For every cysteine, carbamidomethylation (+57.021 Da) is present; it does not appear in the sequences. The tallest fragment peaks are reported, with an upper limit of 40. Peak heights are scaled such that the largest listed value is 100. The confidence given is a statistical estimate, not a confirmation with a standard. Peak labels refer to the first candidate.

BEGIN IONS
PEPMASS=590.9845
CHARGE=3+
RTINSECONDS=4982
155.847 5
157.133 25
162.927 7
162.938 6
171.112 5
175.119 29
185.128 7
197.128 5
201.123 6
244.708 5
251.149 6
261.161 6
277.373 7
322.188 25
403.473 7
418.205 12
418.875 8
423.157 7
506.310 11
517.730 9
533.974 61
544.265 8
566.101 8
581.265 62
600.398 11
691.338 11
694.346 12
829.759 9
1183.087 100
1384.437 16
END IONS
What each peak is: 157.133: a2, 175.119: y1, 185.128: b2, 322.188: internal IAH, 418.205: y3, 506.310: b5, 581.265: y4, 694.346: y5
Best match: AIIAHLTVEEIYQDR
Confidence in the match: 90%
Other contenders: n/a
Modifications: none | Elemental formula: C79H127N21O25 | Share of listed intensity explained: 37% | Backbone bonds with an ion: 6 of 14 | Precursor neutral mass: 1769.932 Da

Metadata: Sample conditions: organism: Carassius carassius. Enzyme: trypsin. Measured on Q Exactive.